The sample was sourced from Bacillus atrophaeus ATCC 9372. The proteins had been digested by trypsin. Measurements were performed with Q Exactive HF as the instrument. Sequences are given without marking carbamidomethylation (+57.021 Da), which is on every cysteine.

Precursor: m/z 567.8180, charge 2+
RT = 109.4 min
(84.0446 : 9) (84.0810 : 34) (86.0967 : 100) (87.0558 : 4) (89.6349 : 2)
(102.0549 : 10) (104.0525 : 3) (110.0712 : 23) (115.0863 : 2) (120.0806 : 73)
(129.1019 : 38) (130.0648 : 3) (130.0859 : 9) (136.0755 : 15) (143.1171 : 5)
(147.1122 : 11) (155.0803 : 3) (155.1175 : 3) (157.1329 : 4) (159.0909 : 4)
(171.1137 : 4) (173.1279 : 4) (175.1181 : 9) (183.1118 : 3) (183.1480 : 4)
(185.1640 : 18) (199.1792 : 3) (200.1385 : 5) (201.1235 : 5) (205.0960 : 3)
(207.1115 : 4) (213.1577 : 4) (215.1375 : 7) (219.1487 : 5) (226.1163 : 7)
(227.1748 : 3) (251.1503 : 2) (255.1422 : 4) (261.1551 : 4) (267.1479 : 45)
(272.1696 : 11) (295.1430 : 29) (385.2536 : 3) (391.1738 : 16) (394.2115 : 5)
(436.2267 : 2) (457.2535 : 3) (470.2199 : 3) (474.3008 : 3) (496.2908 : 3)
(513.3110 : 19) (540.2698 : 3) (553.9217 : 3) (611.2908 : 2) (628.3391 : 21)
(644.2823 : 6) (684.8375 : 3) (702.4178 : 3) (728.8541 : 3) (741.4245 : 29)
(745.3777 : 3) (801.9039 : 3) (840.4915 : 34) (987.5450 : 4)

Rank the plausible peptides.
FFVLDQLPR
Probability correct: 99%

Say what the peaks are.
84.0446 immonium Q-17
86.0967 immonium L/I
120.0806 immonium F
175.1181 y1
185.1640 internal-VL-28
213.1577 internal-VL
255.1422 y2-17
267.1479 a2
272.1696 y2
295.1430 b2
385.2536 y3
394.2115 b3
496.2908 y4-17
513.3110 y4
628.3391 y5
741.4245 y6
840.4915 y7

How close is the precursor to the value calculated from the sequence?
The calculated m/z comes out at 567.8189, for an error of -1.7 ppm.

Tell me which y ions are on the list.
y1, y2, y3, y4, y5, y6 and y7.